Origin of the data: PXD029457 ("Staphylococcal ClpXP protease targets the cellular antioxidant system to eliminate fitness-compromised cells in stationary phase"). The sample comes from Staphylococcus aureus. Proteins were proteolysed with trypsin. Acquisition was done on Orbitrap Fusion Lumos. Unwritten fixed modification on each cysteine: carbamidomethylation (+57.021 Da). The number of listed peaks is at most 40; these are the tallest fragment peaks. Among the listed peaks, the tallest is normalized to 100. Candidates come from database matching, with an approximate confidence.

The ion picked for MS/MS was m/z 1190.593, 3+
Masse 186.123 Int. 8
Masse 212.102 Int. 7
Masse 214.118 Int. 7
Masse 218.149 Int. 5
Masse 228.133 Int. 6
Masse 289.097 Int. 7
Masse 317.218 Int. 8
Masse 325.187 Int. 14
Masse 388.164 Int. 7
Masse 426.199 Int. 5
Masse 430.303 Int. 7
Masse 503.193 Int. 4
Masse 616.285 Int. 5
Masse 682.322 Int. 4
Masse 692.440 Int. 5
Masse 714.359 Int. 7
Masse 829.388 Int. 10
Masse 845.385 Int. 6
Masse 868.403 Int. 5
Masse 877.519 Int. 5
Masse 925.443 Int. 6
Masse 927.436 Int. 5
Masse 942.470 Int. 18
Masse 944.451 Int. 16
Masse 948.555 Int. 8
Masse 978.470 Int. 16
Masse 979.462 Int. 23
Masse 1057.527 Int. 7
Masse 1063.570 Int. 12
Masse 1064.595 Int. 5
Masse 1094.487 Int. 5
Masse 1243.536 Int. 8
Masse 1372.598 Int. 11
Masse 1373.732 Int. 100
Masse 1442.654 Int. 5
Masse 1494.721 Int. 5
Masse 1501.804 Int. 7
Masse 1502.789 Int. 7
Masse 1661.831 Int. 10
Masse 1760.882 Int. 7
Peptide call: LNVCQVDIGEDEPVQIVCGAPNVDAGQYVIVAK
How sure: firm
Formula: C154H249N41O52S2 | Theoretical neutral mass: 3568.7542 Da | Backbone bonds with an ion: 16 of 32 | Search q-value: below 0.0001 | Observed mass: 3568.757 Da | Residues the ladder does not order: L1-N2, V3-V6, G9-E12, P13-I16, G19-A20, P21-V23, G26-Q27, Y28-V29, A32-K33
Annotated peaks:
  186.123 NV-CO internal
  212.102 PN internal
  214.118 NV internal
  218.149 y2
  228.133 b2
  289.097 CQ internal
  317.218 y3
  325.187 PVQ internal
  388.164 VCQ internal
  426.199 PNVD internal
  430.303 y4
  503.193 CQVD internal
  692.440 y6
  714.359 b6
  829.388 b7
  877.519 y8
  925.443 b8-NH3
  942.470 b8
  948.555 y9
  1063.570 y10
  1372.598 b12
  1373.732 y13
  1501.804 y15
  1661.831 y16
  1760.882 y17